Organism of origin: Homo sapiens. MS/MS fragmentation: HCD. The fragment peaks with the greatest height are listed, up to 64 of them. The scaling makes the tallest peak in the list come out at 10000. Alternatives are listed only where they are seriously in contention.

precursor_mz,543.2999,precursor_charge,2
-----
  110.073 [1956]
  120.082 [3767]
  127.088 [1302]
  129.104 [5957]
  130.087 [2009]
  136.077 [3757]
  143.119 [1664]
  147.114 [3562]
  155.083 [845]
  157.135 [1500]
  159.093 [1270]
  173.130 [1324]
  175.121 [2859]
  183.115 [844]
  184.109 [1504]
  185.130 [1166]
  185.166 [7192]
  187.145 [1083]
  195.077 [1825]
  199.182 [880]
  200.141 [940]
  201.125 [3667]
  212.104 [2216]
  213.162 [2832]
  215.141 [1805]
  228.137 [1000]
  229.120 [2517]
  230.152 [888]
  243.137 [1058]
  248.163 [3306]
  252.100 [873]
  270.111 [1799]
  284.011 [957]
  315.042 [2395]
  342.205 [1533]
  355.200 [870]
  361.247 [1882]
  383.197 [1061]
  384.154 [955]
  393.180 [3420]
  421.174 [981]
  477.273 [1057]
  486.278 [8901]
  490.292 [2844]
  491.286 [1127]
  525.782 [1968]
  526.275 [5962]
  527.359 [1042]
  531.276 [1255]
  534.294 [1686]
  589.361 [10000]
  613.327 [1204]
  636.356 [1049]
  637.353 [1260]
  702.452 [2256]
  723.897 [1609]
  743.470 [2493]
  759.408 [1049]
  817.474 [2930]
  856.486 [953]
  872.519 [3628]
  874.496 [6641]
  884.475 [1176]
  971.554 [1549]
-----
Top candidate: NPGDIVELTK (0.99)
Molecular formula: C47H80N12O17; Precursor error: +8.1 ppm; Share of listed intensity explained: 46%; Backbone bonds with an ion: 9 of 9; From protein: Proto-oncogene vav (VAV1, P15498); Position in protein: 620-629; Precursor neutral mass: 1084.585 Da; Order not shown by the fragments: none
Identified fragments: y1-H2O at 129.104 | y1-NH3 at 130.087 | y1 at 147.114 | a2 at 184.109 | b2-NH3 at 195.077 | b2 at 212.104 | y2-H2O at 230.152 | y2 at 248.163 | b3-NH3 at 252.100 | internal-PGD at 270.111 | internal-IVE at 342.205 | y3 at 361.247 | internal-PGDI at 383.197 | b4 at 384.154 | y9-H2O²⁺ at 477.273 | y9²⁺ at 486.278 | y4 at 490.292 | prec-H2O²⁺ at 534.294 | y5 at 589.361 | y6 at 702.452 | y7 at 817.474 | y8-H2O at 856.486 | y8 at 874.496 | y9 at 971.554